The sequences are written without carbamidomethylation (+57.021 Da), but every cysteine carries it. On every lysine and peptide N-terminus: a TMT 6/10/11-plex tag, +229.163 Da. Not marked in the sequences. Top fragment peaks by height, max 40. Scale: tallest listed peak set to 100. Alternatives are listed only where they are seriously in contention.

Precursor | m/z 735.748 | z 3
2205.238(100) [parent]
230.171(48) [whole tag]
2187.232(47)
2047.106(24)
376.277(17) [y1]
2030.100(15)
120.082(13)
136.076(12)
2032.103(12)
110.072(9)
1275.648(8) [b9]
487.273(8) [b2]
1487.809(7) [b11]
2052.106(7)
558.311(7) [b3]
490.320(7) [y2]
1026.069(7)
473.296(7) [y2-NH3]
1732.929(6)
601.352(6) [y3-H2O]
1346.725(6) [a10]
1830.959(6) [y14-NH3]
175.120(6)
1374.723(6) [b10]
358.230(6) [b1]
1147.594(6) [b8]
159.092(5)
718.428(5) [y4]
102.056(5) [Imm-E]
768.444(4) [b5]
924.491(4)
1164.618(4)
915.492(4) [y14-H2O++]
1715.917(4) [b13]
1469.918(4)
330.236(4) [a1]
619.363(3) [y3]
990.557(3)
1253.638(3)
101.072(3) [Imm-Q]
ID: QEAPLVLEQVLVENK plus a potassium ion in place of a proton (+37.956 Da), site not determined (90%)
Organism: Cupriavidus necator

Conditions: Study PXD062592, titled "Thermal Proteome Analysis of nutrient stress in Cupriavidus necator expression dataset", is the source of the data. The biological source of the sample is Cupriavidus necator H16. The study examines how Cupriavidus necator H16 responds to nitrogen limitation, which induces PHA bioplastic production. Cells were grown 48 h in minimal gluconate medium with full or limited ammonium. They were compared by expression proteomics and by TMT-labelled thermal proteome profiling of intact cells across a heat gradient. Experimental condition: strain: H16; material: cells. Protease: trypsin. Source instrument: Q Exactive. Processing: isotope clusters collapsed and converted to charge 1; other peaks left as measured.